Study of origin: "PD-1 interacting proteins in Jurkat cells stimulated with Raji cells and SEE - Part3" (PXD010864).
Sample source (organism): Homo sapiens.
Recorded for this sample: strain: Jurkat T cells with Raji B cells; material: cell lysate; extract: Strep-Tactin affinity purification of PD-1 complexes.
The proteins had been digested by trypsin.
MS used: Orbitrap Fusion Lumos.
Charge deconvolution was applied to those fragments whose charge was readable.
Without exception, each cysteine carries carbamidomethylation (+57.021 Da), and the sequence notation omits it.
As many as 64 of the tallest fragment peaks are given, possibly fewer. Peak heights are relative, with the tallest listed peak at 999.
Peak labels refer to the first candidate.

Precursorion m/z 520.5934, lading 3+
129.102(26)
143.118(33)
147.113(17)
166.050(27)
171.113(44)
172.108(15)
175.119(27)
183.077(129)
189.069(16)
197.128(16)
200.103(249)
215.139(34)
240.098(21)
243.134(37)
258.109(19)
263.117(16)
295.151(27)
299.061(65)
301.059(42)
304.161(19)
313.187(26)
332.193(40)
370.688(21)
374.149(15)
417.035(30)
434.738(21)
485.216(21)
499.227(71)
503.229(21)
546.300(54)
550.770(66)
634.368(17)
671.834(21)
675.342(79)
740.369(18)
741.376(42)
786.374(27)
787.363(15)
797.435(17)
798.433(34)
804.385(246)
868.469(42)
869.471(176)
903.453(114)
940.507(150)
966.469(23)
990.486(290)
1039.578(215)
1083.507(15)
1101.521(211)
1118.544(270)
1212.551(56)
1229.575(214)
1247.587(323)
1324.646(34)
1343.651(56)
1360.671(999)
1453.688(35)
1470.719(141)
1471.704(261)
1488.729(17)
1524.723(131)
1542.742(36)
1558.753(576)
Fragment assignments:
175.119,y1
304.161,y2
546.300,y4
675.342,y5
804.385,y6
903.453,y7
990.486,y8
1118.544,y9
1247.587,y10
1360.671,y11
1488.729,y12
200.103,b2
313.187,b3
786.374,y6-H2O
787.363,y6-NH3
1101.521,y9-NH3
550.770,y9-H2O^2
1229.575,y10-H2O
1343.651,y11-NH3
671.834,y11-H2O^2
1470.719,y12-H2O
1471.704,y12-NH3
183.077,b2-NH3
172.108,a2
215.139,internal LE-CO
240.098,internal EQ-H2O
243.134,internal LE
258.109,internal EQ
Putative peptide: AQLEQSVEENKER (confidence 99%)
Modified residues: none; Chemical formula: C63H106N20O26; Matched intensity: 65%; Backbone bonds with an ion: 11 of 12; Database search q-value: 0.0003; Protein: Neurabin-2 (PPP1R9B, Q96SB3); Species: Homo sapiens; Observed mass: 1558.758 Da